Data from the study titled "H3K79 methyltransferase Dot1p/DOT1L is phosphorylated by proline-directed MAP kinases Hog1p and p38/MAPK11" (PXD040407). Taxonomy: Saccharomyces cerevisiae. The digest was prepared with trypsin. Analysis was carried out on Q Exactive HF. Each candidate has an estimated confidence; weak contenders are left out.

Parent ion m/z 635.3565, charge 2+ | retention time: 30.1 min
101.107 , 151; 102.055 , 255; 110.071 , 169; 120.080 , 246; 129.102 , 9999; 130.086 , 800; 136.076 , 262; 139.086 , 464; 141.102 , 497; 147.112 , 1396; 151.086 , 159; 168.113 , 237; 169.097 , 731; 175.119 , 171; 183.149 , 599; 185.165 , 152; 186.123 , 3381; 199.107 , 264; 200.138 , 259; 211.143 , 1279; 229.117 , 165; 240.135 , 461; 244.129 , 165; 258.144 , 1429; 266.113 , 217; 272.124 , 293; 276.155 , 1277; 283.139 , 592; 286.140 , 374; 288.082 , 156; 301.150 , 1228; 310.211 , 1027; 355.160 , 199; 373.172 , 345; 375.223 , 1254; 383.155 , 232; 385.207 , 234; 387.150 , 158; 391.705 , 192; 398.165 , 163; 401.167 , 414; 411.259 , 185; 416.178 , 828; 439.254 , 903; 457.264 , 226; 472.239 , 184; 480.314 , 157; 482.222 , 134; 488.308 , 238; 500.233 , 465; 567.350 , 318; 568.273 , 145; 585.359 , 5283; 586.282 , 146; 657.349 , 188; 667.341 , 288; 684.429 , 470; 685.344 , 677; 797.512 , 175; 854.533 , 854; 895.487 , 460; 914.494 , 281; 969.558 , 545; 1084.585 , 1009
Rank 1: GKDN(deam)GLVPLVEK
Confidence: 0.99
Could also be: none found
Modified residues: deamidation on N4 | Molecular formula: C56H96N14O19 | Error: +0.7 ppm | Matched intensity: 86% | Cleavages seen: 10 of 11 | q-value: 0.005 | Order taken from the database: G1-K2
Assigned peaks:
101.107 , 151 <Imm-K>; 102.055 , 255 <Imm-E>; 110.071 , 169 <?>; 120.080 , 246 <?>; 129.102 , 9999 <y1-H2O>; 130.086 , 800 <y1-NH3>; 136.076 , 262 <?>; 139.086 , 464 <?>; 141.102 , 497 <?>; 147.112 , 1396 <y1>; 151.086 , 159 <?>; 168.113 , 237 <b2-H2O>; 169.097 , 731 <b2-NH3>; 175.119 , 171 <?>; 183.149 , 599 <PL-CO internal>; 185.165 , 152 <?>; 186.123 , 3381 <b2>; 199.107 , 264 <?>; 200.138 , 259 <?>; 211.143 , 1279 <PL internal>; 229.117 , 165 <VE internal>; 240.135 , 461 <?>; 244.129 , 165 <KD internal>; 258.144 , 1429 <y2-H2O>; 266.113 , 217 <?>; 272.124 , 293 <?>; 276.155 , 1277 <y2>; 283.139 , 592 <b3-H2O>; 286.140 , 374 <N(deam)GL internal>; 288.082 , 156 <DN(deam)G internal>; 301.150 , 1228 <b3>; 310.211 , 1027 <LVP internal>; 355.160 , 199 <?>; 373.172 , 345 <?>; 375.223 , 1254 <y3>; 383.155 , 232 <?>; 385.207 , 234 <N(deam)GLV internal>; 387.150 , 158 <?>; 391.705 , 192 <b8++>; 398.165 , 163 <b4-H2O>; 401.167 , 414 <DN(deam)GL internal>; 411.259 , 185 <?>; 416.178 , 828 <b4>; 439.254 , 903 <PLVE internal>; 457.264 , 226 <?>; 472.239 , 184 <?>; 480.314 , 157 <?>; 482.222 , 134 <?>; 488.308 , 238 <y4>; 500.233 , 465 <?>; 567.350 , 318 <y5-H2O>; 568.273 , 145 <b6-H2O>; 585.359 , 5283 <y5>; 586.282 , 146 <b6>; 657.349 , 188 <?>; 667.341 , 288 <b7-H2O>; 684.429 , 470 <y6>; 685.344 , 677 <b7>; 797.512 , 175 <y7>; 854.533 , 854 <y8>; 895.487 , 460 <b9>; 914.494 , 281 <?>; 969.558 , 545 <y9>; 1084.585 , 1009 <y10>